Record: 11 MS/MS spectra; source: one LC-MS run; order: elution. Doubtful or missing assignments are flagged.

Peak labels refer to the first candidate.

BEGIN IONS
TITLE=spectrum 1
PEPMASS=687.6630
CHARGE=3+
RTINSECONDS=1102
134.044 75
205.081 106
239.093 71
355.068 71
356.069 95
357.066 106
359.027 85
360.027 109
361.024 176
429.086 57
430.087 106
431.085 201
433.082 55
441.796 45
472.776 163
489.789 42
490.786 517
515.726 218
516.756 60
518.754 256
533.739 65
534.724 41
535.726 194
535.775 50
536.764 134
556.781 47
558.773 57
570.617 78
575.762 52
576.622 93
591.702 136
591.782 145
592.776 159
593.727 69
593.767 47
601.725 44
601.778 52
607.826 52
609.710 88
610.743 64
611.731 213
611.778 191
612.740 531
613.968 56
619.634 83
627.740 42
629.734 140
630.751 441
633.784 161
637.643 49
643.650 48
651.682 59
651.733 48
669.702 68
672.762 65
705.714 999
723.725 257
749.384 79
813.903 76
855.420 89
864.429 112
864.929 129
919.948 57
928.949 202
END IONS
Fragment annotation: {"134.04": "y1", "205.08": "y2", "607.83": "b10^2+", "749.38": "b13^2+", "813.90": "b14^2+", "855.42": "b15-H2O^2+", "864.43": "b15^2+", "864.93": "b15^2+ M+1", "919.95": "b16-H2O^2+", "928.95": "b16^2+"}
Candidate peptides:
1. EVRKNKESKDPADETEAD - 90%
Chemical formula: C83H137N25O36 | Mass error: +0.7 ppm | Species: Homo sapiens | Observed mass: 2059.967 Da

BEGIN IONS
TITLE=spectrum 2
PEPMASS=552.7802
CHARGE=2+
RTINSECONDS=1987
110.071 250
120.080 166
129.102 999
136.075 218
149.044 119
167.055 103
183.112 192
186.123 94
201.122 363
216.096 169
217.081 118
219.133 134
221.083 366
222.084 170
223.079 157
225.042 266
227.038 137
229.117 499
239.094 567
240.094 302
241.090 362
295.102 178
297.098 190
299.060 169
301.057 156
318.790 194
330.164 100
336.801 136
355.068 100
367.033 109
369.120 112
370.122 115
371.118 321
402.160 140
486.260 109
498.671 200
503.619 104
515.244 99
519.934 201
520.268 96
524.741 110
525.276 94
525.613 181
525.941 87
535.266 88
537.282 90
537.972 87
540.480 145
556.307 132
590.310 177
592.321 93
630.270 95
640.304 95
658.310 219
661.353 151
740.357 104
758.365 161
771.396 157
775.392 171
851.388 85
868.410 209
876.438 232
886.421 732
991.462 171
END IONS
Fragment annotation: {"201.12": "a2", "219.13": "y2", "229.12": "b2", "330.16": "b3", "402.16": "DTNA internal", "515.24": "b5", "590.31": "y5", "630.27": "b6", "661.35": "y6", "740.36": "b7-H2O", "758.37": "b7", "775.39": "y7", "868.41": "b8-H2O", "876.44": "y8", "886.42": "b8", "991.46": "y9"}
Candidate peptides:
1. LDTNADKQLS - 99%
Chemical formula: C45H77N13O19 | Mass error: -0.0 ppm | Species: Homo sapiens | Observed mass: 1103.546 Da

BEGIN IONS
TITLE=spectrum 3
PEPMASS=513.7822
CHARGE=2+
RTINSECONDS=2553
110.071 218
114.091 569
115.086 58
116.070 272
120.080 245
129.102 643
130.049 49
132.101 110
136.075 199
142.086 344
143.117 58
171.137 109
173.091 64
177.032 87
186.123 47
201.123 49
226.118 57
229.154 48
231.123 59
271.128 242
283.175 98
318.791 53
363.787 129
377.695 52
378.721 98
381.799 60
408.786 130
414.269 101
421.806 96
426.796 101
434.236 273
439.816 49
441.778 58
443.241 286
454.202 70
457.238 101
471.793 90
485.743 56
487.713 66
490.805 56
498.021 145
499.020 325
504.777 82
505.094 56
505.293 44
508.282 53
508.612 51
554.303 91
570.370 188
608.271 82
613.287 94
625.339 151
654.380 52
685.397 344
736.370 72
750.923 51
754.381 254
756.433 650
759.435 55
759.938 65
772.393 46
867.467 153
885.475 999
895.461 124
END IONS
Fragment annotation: {"114.09": "a1", "132.10": "y1", "142.09": "b1", "186.12": "GK internal", "271.13": "b2", "283.18": "PGK internal", "378.72": "y7^2+", "414.27": "y4", "434.24": "y8-H2O^2+", "443.24": "y8^2+", "504.78": "prec-H2O^2+", "570.37": "y5", "613.29": "b5", "685.40": "y6", "756.43": "y7", "867.47": "y8-H2O", "885.48": "y8", "895.46": "b8"}
Candidate peptides:
1. [Acetyl]-VEADRPGKL - 95%
Chemical formula: C44H75N13O15 | Mass error: -0.7 ppm | Observed mass: 1025.550 Da

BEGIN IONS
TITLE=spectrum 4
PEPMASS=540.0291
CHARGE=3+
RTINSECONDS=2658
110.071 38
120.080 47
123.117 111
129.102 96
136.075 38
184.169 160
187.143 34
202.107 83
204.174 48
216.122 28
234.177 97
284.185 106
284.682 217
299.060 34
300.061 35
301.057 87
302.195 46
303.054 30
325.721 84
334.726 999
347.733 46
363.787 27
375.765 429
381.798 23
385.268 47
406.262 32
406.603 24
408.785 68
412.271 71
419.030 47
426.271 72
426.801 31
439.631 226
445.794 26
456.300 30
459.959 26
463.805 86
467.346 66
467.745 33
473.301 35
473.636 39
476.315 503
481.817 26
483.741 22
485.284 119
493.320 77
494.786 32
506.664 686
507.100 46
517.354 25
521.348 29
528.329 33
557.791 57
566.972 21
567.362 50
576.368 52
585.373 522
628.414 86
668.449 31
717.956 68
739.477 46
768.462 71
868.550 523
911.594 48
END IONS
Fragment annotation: none made
Candidate peptides: not identified
Observed mass: 1617.065 Da

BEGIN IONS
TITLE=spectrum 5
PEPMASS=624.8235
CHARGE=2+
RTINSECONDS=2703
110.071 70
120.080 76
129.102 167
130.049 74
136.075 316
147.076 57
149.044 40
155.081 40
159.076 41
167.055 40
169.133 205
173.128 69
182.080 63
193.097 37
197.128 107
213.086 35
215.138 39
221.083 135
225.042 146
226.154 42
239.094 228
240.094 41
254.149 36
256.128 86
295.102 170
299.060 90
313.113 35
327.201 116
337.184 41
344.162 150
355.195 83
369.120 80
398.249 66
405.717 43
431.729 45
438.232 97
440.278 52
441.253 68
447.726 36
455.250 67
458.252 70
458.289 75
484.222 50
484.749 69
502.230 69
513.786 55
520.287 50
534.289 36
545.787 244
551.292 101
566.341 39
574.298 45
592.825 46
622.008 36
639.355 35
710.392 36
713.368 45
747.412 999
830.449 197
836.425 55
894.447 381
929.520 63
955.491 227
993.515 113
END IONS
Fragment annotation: {"136.08": "Y immonium", "155.08": "GP internal", "159.08": "b2", "169.13": "PV-CO internal", "182.08": "y1", "197.13": "PV internal", "254.15": "GPV internal", "256.13": "b3", "327.20": "a4", "337.18": "b4-H2O", "344.16": "PVM[Oxidation] internal", "355.20": "b4", "438.23": "b5-CH4SO", "447.73": "y7^2+", "484.22": "b5-H2O", "484.75": "b9^2+", "502.23": "b5", "513.79": "y9-CH4SO^2+", "534.29": "b10^2+", "545.79": "y9^2+", "551.29": "y4", "566.34": "PVRNV internal", "574.30": "y10^2+", "592.83": "prec-CH4SO^2+", "747.41": "y6", "830.45": "y7-CH4SO", "894.45": "y7", "929.52": "y8-CH4SO", "993.52": "y8"}
Candidate peptides:
1. TGPVM[Oxidation]PVRNVY - 98%
Chemical formula: C55H89N15O16S | Mass error: -0.6 ppm | Species: Homo sapiens | Observed mass: 1247.632 Da

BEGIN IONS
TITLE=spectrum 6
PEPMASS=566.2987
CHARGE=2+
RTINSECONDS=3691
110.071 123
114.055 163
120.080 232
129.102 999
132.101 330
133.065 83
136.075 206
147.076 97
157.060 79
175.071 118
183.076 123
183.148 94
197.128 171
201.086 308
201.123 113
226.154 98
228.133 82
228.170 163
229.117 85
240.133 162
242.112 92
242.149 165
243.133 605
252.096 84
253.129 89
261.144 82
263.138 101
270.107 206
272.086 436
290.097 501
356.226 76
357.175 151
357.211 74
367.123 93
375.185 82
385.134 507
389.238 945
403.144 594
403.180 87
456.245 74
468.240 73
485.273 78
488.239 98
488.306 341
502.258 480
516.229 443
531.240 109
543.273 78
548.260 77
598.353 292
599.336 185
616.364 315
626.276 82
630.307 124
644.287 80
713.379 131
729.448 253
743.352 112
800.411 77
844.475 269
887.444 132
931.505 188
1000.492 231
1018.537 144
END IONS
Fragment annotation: {"114.06": "b1", "132.10": "y1", "147.08": "SS-CO internal", "157.06": "SS-H2O internal", "175.07": "SS internal", "183.08": "b2-H2O", "201.09": "b2", "201.12": "DI-CO internal", "228.13": "QV internal", "228.17": "VK internal", "229.12": "DI internal", "242.15": "IQ internal", "243.13": "y2-H2O", "261.14": "y2", "270.11": "b3-H2O", "272.09": "SSD-H2O internal", "290.10": "SSD internal", "356.23": "y6-H2O^2+", "357.18": "DIQ internal", "357.21": "VKE internal", "385.13": "b4-H2O", "389.24": "y3", "403.14": "b4", "403.18": "SSDI internal", "456.25": "DIQV internal", "485.27": "QVKE internal", "488.31": "y4", "516.23": "b5", "598.35": "y5-H2O", "599.34": "y5-NH3", "616.36": "y5", "626.28": "b6-H2O", "644.29": "b6", "729.45": "y6", "743.35": "b7", "844.48": "y7", "931.51": "y8", "1000.49": "b9", "1018.54": "y9"}
Candidate peptides:
1. [Acetyl]-ASSDIQVKEL - 99%
Chemical formula: C48H82N12O19 | Mass error: +0.8 ppm | Species: Homo sapiens | Observed mass: 1130.583 Da

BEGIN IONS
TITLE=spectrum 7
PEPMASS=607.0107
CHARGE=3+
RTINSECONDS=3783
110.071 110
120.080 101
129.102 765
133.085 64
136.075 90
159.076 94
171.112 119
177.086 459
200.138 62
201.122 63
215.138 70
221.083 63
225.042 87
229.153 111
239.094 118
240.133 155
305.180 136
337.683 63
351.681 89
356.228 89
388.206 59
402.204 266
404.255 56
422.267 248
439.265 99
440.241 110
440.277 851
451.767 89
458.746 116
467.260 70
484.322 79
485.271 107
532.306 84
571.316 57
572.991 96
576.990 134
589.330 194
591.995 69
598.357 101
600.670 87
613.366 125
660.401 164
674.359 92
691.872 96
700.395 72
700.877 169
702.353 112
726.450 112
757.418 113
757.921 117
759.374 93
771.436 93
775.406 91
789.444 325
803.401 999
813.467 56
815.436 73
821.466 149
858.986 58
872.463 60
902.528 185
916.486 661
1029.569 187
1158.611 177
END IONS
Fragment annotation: {"136.08": "Y immonium", "159.08": "y2-H2O", "177.09": "y2", "200.14": "a2", "201.12": "y4-NH3^2+", "305.18": "y3", "356.23": "LKN internal", "484.32": "LKNK internal", "571.32": "b10-NH3^2+", "700.40": "b6", "757.42": "y7-H2O", "757.92": "b13^2+", "775.41": "a7", "803.40": "b7", "813.47": "b14-NH3^2+", "916.49": "b8", "1158.61": "b10"}
Candidate peptides:
1. LNPVIYCLKNKDIKSA - 30%
Observed mass: 1818.010 Da

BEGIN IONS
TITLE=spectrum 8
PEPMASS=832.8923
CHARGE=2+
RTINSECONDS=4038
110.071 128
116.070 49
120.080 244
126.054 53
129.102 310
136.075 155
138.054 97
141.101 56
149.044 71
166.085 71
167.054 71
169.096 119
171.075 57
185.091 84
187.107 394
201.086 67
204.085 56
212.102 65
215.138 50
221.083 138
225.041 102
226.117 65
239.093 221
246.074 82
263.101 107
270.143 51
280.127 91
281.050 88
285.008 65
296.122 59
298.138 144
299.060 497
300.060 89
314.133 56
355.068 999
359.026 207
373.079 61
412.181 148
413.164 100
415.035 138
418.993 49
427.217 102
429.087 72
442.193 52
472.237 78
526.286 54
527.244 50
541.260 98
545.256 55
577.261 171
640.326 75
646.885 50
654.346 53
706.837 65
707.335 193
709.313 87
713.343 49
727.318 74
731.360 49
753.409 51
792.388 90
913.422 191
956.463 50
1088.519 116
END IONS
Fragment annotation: {"120.08": "F immonium", "166.09": "y1", "201.09": "b2", "263.10": "y2-NH3", "280.13": "y2", "527.24": "b6-H2O", "545.26": "b6", "577.26": "y5", "713.34": "b8-H2O", "731.36": "b8", "956.46": "b11-H2O", "1088.52": "b12"}
Candidate peptides:
1. AEGSVTSVGSVNPAENF - 90%
Chemical formula: C70H109N19O28 | Mass error: +0.7 ppm | Species: Homo sapiens | Observed mass: 1663.770 Da

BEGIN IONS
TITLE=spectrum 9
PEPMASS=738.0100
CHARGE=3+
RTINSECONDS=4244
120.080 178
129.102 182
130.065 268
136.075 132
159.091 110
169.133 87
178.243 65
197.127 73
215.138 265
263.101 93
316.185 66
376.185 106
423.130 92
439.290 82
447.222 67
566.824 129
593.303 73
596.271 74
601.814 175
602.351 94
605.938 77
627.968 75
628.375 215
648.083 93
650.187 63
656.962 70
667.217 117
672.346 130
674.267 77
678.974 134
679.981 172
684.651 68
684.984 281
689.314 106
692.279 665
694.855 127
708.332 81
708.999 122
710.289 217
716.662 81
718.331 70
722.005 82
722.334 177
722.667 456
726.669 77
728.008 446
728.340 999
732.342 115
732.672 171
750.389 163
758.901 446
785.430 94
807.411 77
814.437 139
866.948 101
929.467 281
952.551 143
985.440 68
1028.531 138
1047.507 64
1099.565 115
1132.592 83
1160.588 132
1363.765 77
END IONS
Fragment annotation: none made
Candidate peptides: unknown
Observed mass: 2211.008 Da

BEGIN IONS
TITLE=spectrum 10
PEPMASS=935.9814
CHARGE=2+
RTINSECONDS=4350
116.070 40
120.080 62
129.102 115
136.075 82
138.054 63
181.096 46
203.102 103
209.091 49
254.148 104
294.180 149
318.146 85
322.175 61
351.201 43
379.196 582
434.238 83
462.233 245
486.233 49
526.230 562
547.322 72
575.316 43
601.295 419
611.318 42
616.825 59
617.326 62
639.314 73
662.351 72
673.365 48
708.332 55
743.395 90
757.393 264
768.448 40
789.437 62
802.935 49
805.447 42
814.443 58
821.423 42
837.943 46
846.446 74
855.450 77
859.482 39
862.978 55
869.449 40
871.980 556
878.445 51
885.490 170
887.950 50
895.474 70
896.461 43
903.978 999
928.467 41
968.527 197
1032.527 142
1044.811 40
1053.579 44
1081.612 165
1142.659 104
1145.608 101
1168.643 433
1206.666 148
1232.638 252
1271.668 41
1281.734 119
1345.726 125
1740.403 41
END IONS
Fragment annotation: none made
Candidate peptides: unassigned
Observed mass: 1869.948 Da

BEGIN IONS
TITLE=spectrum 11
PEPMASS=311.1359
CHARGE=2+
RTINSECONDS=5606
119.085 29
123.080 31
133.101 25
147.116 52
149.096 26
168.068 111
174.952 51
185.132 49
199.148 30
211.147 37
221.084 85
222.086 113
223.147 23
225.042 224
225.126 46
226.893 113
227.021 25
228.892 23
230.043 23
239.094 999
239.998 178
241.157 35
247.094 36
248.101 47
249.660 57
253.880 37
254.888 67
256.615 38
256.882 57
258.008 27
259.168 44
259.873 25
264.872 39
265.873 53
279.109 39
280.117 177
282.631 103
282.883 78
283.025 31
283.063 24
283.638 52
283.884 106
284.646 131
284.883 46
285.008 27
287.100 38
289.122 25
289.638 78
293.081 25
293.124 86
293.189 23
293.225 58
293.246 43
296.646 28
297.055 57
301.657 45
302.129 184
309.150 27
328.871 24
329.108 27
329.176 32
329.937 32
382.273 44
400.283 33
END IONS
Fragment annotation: none made
Candidate peptides: none found
Observed mass: 620.257 Da

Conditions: Species: Homo sapiens. Sample details: material: tumor tissue; clinical group: clear cell renal cell carcinoma; extract: HLA class II peptides (Tü39 and L243 immunoprecipitation). Which protease was used? None; the peptides were measured undigested. Instrument = LTQ Orbitrap; fragmentation = HCD.